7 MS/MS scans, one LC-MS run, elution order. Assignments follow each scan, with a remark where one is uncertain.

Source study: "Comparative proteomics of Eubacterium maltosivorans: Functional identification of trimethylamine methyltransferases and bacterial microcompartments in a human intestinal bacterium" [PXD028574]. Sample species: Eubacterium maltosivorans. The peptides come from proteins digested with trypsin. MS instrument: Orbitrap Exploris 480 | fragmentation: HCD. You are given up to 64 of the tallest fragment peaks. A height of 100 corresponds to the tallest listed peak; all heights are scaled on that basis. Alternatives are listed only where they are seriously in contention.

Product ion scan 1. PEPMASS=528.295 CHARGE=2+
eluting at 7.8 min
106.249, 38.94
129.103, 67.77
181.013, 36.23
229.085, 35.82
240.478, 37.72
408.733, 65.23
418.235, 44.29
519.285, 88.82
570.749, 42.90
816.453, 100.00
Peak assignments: 408.733 [y8++], 418.235 [y4], 519.285 [y5], 816.453 [y8]
Proposed sequence: [Gln->pyro-Glu]-QKPTVTSGVR
Certainty: more likely than not
Observed mass: 1054.575 Da

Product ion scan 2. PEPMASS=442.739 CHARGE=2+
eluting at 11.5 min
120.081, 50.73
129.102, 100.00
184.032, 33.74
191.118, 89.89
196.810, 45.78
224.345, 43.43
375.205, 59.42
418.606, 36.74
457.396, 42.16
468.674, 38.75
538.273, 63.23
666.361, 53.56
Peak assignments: 120.081 [immonium F], 129.102 [y1-H2O], 191.118 [a2], 375.205 [y3], 538.273 [y4], 666.361 [y5]
Proposed sequence: AFKYPMK
Certainty: highly likely
Matched intensity: 63%
Cleavages seen: 3 of 6
Source protein: CRISPR-associated protein (CPZ25_013990, A0A4P9CA33)
Observed mass: 883.463 Da
Order not shown by the fragments: A1-F2, P5-K7

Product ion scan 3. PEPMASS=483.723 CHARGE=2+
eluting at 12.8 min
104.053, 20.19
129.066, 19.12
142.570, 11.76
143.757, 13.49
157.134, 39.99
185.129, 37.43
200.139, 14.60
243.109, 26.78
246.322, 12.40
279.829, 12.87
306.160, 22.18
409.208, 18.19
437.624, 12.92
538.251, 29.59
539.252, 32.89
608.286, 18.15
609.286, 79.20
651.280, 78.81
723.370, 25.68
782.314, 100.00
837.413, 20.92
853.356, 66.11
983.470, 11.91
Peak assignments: 104.053 [immonium M], 157.134 [a2], 185.129 [b2], 306.160 [y2], 651.280 [y5], 782.314 [y6], 853.356 [y7]
Proposed sequence: LAMSEEMR
Certainty: highly likely
Matched intensity: 50%
Cleavages seen: 4 of 7
Source protein: Alpha-ketoacid dehydrogenase subunit beta (CPZ25_008595, A0A4P9C9H9)
Observed mass: 965.431 Da
Order not shown by the fragments: S4-E6, M7-R8

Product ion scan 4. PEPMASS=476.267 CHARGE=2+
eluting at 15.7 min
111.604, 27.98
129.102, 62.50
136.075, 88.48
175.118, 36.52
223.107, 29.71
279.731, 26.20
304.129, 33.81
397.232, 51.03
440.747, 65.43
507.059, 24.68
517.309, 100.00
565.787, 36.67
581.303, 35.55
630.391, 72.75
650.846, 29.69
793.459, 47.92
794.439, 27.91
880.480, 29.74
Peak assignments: no ion series assigned
Proposed sequence: no confident match
Observed mass: 950.519 Da

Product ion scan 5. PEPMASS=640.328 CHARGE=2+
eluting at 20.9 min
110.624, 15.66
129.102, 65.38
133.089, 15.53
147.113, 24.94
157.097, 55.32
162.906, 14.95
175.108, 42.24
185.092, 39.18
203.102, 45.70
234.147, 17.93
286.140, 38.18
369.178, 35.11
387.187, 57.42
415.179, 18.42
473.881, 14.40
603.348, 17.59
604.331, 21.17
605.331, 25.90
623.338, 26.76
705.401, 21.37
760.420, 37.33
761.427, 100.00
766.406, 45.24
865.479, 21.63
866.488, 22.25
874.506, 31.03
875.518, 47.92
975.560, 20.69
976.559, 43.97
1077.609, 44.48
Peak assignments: 129.102 [a2], 147.113 [y1], 157.097 [b2], 286.140 [b3], 387.187 [a4], 415.179 [b4], 603.348 [y5], 766.406 [y6], 865.479 [y7], 866.488 [y7 M+1]
Proposed sequence: GVEEVYNTLQK
Certainty: highly likely
Matched intensity: 36%
Cleavages seen: 6 of 10
Source protein: Methylmalonyl-CoA mutase (CPZ25_012270, A0A4P9CB54)
Observed mass: 1278.641 Da
Order not shown by the fragments: G1-V2, N7-Q10

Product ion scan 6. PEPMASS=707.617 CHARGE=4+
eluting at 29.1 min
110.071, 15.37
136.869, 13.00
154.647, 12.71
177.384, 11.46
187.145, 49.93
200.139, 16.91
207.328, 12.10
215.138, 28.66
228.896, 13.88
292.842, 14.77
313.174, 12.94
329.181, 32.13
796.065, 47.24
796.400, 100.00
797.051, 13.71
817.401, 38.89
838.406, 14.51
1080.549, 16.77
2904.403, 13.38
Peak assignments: no ion series assigned
Proposed sequence: unknown
Observed mass: 2826.439 Da

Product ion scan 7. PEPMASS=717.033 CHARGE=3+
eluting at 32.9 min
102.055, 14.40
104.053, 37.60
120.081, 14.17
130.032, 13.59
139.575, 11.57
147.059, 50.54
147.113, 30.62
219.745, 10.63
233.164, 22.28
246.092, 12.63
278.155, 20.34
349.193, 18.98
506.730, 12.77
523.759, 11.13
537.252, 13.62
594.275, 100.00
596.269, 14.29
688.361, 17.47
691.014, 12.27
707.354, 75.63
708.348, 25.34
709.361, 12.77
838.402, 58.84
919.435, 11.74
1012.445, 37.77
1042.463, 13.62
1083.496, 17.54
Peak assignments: no ion series assigned
Proposed sequence: no confident match
Observed mass: 2148.077 Da